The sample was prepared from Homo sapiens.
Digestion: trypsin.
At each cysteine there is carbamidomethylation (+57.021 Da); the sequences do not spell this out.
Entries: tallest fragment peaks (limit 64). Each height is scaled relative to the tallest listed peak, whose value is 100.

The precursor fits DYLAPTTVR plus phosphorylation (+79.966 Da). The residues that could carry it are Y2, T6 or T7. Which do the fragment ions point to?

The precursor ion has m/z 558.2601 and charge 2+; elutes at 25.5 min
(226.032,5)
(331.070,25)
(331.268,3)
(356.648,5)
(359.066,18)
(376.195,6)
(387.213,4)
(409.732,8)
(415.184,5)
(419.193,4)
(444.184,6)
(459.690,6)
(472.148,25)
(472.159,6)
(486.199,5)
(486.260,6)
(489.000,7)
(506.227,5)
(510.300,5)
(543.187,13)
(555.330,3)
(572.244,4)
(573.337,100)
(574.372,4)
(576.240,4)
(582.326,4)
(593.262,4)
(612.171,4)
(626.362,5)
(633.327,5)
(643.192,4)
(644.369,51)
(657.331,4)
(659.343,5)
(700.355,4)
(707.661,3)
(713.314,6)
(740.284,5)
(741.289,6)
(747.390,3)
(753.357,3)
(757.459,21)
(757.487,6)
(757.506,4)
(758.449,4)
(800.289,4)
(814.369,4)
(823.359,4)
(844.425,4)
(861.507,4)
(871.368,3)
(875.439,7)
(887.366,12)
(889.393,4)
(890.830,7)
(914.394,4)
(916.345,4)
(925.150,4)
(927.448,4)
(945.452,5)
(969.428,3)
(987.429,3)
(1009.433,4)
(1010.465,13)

Ion(s) b3 at 472.148, y5 at 573.337 and y6 at 644.369: match for Y2, no match for T6. b3 at 472.148, y5 at 573.337 and y6 at 644.369: consistent with Y2, not with T7. The modification resides on Y2; written in full, DY(ph)LAPTTVR.

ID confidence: confident
Ion assignments:
- 331.070: a2
- 359.066: b2
- 472.148: b3
- 543.187: b4
- 555.330: y5-H2O
- 573.337: y5
- 626.362: y6-H2O
- 644.369: y6
- 741.289: b6
- 757.459: y7